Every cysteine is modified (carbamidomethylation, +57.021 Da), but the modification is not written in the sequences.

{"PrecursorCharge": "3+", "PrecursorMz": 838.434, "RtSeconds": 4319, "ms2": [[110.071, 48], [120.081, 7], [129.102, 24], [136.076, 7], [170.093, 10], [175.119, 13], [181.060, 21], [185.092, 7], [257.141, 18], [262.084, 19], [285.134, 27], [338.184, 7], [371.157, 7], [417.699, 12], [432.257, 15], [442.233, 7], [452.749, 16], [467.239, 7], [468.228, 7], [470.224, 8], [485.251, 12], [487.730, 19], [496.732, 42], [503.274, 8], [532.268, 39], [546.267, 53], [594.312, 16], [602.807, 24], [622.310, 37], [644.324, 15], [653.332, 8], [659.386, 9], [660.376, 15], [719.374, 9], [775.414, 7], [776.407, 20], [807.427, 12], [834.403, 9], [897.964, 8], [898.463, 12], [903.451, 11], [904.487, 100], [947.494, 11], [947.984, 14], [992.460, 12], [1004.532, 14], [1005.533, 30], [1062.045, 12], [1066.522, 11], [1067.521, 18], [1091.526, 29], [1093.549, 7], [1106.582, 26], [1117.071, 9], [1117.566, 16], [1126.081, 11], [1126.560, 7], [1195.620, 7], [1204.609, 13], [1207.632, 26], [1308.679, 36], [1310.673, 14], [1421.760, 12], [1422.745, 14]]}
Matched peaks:
m/z 432.257: y3 +REK
m/z 660.376: y5 +LD
m/z 807.427: y6 +F
m/z 904.487: y7 +P
m/z 452.749: y7++
m/z 1005.533: y8 +T
m/z 503.274: y8++
m/z 1106.582: y9 +T
m/z 1207.632: y10 +T
m/z 1308.679: y11 +T
m/z 1421.760: y12 +I
m/z 285.134: b2 +HF
m/z 485.251: b4 +SI
m/z 622.310: b5 +H
m/z 417.699: b7++ +PD
m/z 468.228: b8++ +T
m/z 992.460: b9 +G
m/z 496.732: b9++
m/z 1091.526: b10 +V
m/z 546.267: b10++
m/z 1204.609: b11 +I
m/z 602.807: b11++
m/z 653.332: b12++ +T
m/z 129.102: y1-H2O
m/z 467.239: b4-H2O
m/z 487.730: b9-H2O++
m/z 644.324: b12-H2O++
m/z 257.141: a2
m/z 594.312: a5
m/z 338.184: internal SIH
m/z 371.157: internal PDTG
m/z 470.224: internal PDTGV
m/z 110.071: H immonium
m/z 120.081: F immonium
Interpretation: HFSIHPDTGVITTTTPFLDREK picked at isotope +1
Assignment confidence: 90%
Modifications: none | Molecular formula: C113H174N30O35 | Bond coverage: 15 of 21 | Residues whose order the peaks leave open: H1-F2, S3-I4, P6-D7, L18-D19, R20-K22

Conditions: The biological material was derived from Homo sapiens. Sample conditions: material: urine; method: Orbitrap Exploris 480, FAIMS 3 compensation voltages, 180 min gradient. enzyme=trypsin. Precursor fragmentation: HCD.